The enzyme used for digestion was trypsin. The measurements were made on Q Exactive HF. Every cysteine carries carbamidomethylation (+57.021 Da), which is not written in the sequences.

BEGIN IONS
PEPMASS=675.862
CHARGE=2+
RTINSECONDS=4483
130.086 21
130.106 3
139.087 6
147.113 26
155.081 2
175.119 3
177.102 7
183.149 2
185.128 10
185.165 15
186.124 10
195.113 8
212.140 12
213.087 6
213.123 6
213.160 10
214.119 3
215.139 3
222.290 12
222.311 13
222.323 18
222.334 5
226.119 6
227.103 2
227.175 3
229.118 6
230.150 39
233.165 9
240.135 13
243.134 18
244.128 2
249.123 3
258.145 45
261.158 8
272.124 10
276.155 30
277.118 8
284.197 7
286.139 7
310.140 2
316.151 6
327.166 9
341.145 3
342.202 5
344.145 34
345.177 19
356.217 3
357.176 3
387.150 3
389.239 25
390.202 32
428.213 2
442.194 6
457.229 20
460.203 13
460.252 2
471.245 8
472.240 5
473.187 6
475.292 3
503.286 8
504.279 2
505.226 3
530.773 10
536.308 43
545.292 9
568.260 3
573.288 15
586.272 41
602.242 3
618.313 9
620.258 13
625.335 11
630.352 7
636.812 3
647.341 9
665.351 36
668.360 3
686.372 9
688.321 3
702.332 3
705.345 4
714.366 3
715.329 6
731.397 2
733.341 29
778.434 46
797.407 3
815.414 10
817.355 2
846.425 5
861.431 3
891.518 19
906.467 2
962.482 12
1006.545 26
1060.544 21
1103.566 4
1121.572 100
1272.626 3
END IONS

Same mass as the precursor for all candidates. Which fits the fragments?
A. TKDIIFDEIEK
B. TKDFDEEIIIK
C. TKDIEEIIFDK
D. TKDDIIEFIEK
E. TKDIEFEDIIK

Answer: D
Matched b and y ion counts: 9 for A, 6 for B, 7 for C, 17 for D and 6 for E.

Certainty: 0.99
Ion assignments:
y1-NH3+	130.086
y1+	147.113
b2-H2O+	212.140
b2-NH3+	213.123
int IE-CO	215.139
int II	227.175
int DI	229.118
b2+	230.150
int FI-CO	233.165
int IE	243.134
int KD	244.128
int EF-CO	249.123
y2-H2O+	258.145
int FI	261.158
y2+	276.155
int EF	277.118
b3-H2O+	327.166
int DII	342.202
int DDI	344.145
b3+	345.177
int IIE	356.217
y3+	389.239
int IEF	390.202
b4-H2O+	442.194
int DDII	457.229
b4+	460.203
int DIIE	471.245
int KDDI	472.240
int IIEF	503.286
y4+	536.308
a5+	545.292
b5+	573.288
y10++	625.335
y5-H2O+	647.341
y5+	665.351
b6-H2O+	668.360
b6+	686.372
y6+	778.434
b7-H2O+	797.407
b7+	815.414
y7+	891.518
b8+	962.482
y8+	1006.545
y9-H2O+	1103.566
y9+	1121.572